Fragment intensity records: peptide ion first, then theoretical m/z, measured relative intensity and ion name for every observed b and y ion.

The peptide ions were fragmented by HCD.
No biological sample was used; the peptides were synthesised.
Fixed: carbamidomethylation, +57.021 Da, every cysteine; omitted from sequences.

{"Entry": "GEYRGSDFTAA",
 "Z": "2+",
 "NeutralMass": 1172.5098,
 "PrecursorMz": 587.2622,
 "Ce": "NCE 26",
 "peaks": [[161.092, 706, "y2"], [187.071, 60, "b2"], [262.140, 97, "y3"], [383.162, 64, "b7++"], [506.236, 78, "b4"], [507.220, 329, "b9++"], [542.738, 235, "b10++"], [765.316, 330, "b7"], [912.385, 415, "b8"], [1013.432, 999, "b9"], [1084.469, 91, "b10"]]}

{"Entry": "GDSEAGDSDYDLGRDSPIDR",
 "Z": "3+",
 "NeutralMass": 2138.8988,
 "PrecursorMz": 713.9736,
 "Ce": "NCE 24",
 "peaks": [[173.056, 52, "b2"], [175.119, 34, "y1"], [260.088, 87, "b3"], [290.146, 1, "y2"], [389.130, 78, "b4"], [429.725, 2, "y7++"], [458.236, 26, "y8++"], [460.167, 105, "b5"], [500.283, 9, "y4"], [514.778, 75, "y9++"], [517.189, 18, "b6"], [572.291, 22, "y10++"], [587.315, 30, "y5"], [632.216, 16, "b7"], [653.823, 76, "y11++"], [711.336, 58, "y12++"], [719.248, 5, "b8"], [754.852, 201, "y13++"], [812.366, 167, "y14++"], [834.275, 3, "b9"], [840.877, 999, "y15++"], [876.395, 850, "y16++"], [940.917, 83, "y17++"], [984.432, 60, "y18++"], [1028.548, 4, "y9"]]}

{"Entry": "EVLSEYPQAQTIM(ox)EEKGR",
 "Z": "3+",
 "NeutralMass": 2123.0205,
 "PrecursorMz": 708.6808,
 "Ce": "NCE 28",
 "peaks": [[175.119, 9, "y1"], [229.118, 234, "b2"], [232.140, 29, "y2"], [342.202, 40, "b3"], [360.235, 30, "y3"], [383.182, 3, "y6++"], [429.234, 12, "b4"], [439.724, 3, "y7++"], [489.278, 17, "y4"], [490.247, 6, "y8++"], [554.277, 7, "y9++"], [558.277, 11, "b5"], [589.795, 30, "y10++"], [618.321, 22, "y5"], [653.825, 36, "y11++"], [702.351, 999, "y12++"], [721.340, 7, "b6"], [765.356, 40, "y6"], [783.883, 370, "y13++"], [818.393, 4, "b7"], [848.404, 111, "y14++"], [878.440, 25, "y7"], [891.920, 302, "y15++"], [948.462, 190, "y16++"], [979.488, 51, "y8"], [1107.546, 40, "y9"], [1178.583, 54, "y10"], [1306.642, 14, "y11"], [1403.695, 54, "y12"]]}

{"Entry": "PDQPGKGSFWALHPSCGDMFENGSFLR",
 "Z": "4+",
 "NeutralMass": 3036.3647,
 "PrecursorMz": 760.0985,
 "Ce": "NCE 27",
 "peaks": [[175.119, 172, "y1"], [213.087, 98, "b2"], [261.655, 13, "y4++"], [288.203, 104, "y2"], [341.146, 238, "b3"], [347.188, 17, "y6++"], [435.271, 162, "y3"], [438.198, 12, "b4"], [485.243, 61, "y8++"], [495.220, 19, "b5"], [522.303, 157, "y4"], [535.932, 12, "b15+++"], [579.325, 541, "y5"], [586.280, 36, "b11++"], [623.315, 42, "b6"], [646.625, 461, "b18+++"], [646.626, 461, "y17+++"], [690.305, 29, "b19+++"], [693.368, 999, "y6"], [711.352, 100, "b13++"], [767.368, 18, "b8"], [782.342, 12, "b21+++"], [803.394, 42, "b15++"], [808.845, 51, "y14++"], [822.410, 721, "y7"], [839.363, 40, "b23+++"], [883.409, 36, "b16++"], [899.749, 29, "y24+++"], [911.920, 33, "b17++"], [914.437, 38, "b9"], [942.436, 21, "y25+++"], [969.434, 999, "b18++"], [969.435, 999, "y17++"], [1034.954, 826, "b19++"], [1062.475, 19, "y18++"], [1100.516, 47, "b10"], [1100.519, 47, "y9"], [1108.488, 220, "b20++"], [1173.009, 66, "b21++"], [1208.036, 17, "y21++"], [1284.637, 55, "b12"], [1421.696, 88, "b13"], [1616.683, 13, "y14"]]}

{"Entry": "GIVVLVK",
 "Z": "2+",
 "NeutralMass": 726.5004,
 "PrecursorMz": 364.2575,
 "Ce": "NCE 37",
 "peaks": [[147.113, 999, "y1"], [171.113, 398, "b2"], [246.181, 924, "y2"], [270.181, 92, "b3"], [359.265, 478, "y3"], [369.250, 14, "b4"], [458.334, 285, "y4"], [482.334, 5, "b5"], [557.402, 200, "y5"]]}

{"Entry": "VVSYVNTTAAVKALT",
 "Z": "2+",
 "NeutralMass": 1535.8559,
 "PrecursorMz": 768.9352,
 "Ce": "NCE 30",
 "peaks": [[120.066, 87, "y1"], [199.144, 999, "b2"], [233.150, 103, "y2"], [286.176, 571, "b3"], [304.187, 8, "y3"], [432.282, 695, "y4"], [449.239, 496, "b4"], [531.350, 178, "y5"], [548.308, 133, "b5"], [602.387, 171, "y6"], [617.346, 34, "b12++"], [626.351, 13, "y12++"], [652.864, 45, "b13++"], [662.351, 40, "b6"], [673.424, 161, "y7"], [763.398, 38, "b7"], [774.472, 175, "y8"], [864.446, 13, "b8"], [875.520, 134, "y9"], [935.483, 13, "b9"], [989.563, 378, "y10"], [1006.520, 53, "b10"], [1088.631, 241, "y11"], [1105.589, 36, "b11"], [1233.684, 15, "b12"], [1251.694, 71, "y12"], [1304.721, 76, "b13"], [1338.726, 286, "y13"], [1437.795, 12, "y14"]]}

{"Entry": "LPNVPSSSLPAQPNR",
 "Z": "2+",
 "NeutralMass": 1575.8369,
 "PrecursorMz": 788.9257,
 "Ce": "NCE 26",
 "peaks": [[175.119, 10, "y1"], [211.144, 46, "b2"], [289.162, 4, "y2"], [325.187, 190, "b3"], [386.215, 102, "y3"], [424.255, 498, "b4"], [514.273, 12, "y4"], [521.308, 12, "b5"], [577.302, 110, "y11++"], [585.310, 11, "y5"], [608.340, 11, "b6"], [626.836, 33, "y12++"], [682.363, 183, "y6"], [683.857, 4, "y13++"], [695.372, 8, "b7"], [732.384, 168, "y14++"], [782.404, 22, "b8"], [795.447, 29, "y7"], [882.479, 32, "y8"], [895.488, 39, "b9"], [969.511, 24, "y9"], [1056.543, 37, "y10"], [1063.578, 3, "b11"], [1153.596, 999, "y11"], [1191.637, 26, "b12"], [1252.664, 33, "y12"], [1366.707, 48, "y13"], [1402.733, 2, "b14"], [1463.760, 3, "y14"]]}

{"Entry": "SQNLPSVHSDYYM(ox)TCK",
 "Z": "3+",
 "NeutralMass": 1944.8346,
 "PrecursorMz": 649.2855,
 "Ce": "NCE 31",
 "peaks": [[147.113, 33, "y1"], [216.098, 607, "b2"], [307.143, 103, "y2"], [330.141, 248, "b3"], [408.191, 100, "y3"], [443.225, 59, "b4"], [555.227, 49, "y4"], [610.739, 202, "y9++"], [660.273, 57, "y10++"], [703.789, 90, "y11++"], [718.290, 55, "y5"], [752.316, 999, "y12++"], [808.858, 141, "y13++"], [865.879, 173, "y14++"], [881.353, 80, "y6"], [996.380, 63, "y7"], [1083.412, 203, "y8"], [1220.471, 148, "y9"], [1319.539, 17, "y10"], [1406.572, 26, "y11"], [1503.624, 43, "y12"]]}

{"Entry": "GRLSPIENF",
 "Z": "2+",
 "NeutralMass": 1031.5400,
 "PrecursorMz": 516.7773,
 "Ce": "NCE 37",
 "peaks": [[166.086, 542, "y1"], [207.627, 54, "b4++"], [214.130, 95, "b2"], [256.153, 588, "b5++"], [280.129, 143, "y2"], [312.695, 29, "b6++"], [327.214, 53, "b3"], [377.216, 50, "b7++"], [414.246, 740, "b4"], [511.299, 77, "b5"], [624.383, 788, "b6"], [753.425, 999, "b7"], [867.468, 283, "b8"]]}